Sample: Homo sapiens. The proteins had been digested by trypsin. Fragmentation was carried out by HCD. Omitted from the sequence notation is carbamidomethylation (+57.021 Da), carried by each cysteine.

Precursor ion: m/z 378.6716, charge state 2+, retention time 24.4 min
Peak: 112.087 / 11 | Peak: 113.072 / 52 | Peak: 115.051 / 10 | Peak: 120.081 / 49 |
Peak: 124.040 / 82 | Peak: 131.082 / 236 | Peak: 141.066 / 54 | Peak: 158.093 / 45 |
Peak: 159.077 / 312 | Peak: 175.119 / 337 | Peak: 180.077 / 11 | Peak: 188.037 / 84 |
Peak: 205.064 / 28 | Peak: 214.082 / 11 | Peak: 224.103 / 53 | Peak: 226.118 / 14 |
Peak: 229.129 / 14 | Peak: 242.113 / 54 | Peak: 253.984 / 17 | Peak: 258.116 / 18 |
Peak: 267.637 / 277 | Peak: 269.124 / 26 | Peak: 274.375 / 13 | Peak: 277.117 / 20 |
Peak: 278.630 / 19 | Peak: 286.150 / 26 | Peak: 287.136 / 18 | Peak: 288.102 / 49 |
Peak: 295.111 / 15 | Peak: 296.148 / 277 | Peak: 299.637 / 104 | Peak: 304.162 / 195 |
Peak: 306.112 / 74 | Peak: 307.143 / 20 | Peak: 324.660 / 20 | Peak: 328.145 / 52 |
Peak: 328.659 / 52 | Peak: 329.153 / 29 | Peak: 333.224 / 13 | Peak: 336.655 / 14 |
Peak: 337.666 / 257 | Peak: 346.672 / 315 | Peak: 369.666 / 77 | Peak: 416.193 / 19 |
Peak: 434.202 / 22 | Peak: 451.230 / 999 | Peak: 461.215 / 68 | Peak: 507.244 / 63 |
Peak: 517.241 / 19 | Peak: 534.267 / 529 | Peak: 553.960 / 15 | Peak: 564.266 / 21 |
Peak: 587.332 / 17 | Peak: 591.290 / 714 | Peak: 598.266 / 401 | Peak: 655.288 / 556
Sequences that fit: {"TGM[Oxidation]FER": "99%"}
Modified residues: oxidation on M3 | Monoisotopic mass: 755.3272 Da | Precursor mass error: +1.9 ppm | Explained intensity: 85% | Backbone bonds with an ion: 5 of 5
Ions assigned: {"y1": 175.12, "y2": 304.16, "y3": 451.23, "y4": 598.27, "y4²⁺": 299.64, "y5": 655.29, "y5²⁺": 328.15, "b2": 159.08, "b3": 306.11, "y1-NH3": 158.09, "y2-H2O": 286.15, "y2-NH3": 287.14, "y3-NH3": 434.20, "y4-CH4SO": 534.27, "y4-CH4SO²⁺": 267.64, "y5-CH4SO": 591.29, "y5-CH4SO²⁺": 296.15, "b2-H2O": 141.07, "b3-CH4SO": 242.11, "b3-H2O": 288.10, "a2": 131.08, "p-CH4SO²⁺": 346.67, "p-H2O²⁺": 369.67, "int(GM[Oxidation])": 205.06, "int(FE)": 277.12, "int(M[Oxidation]F)": 295.11, "immonium R-NH3": 112.09, "immonium F": 120.08}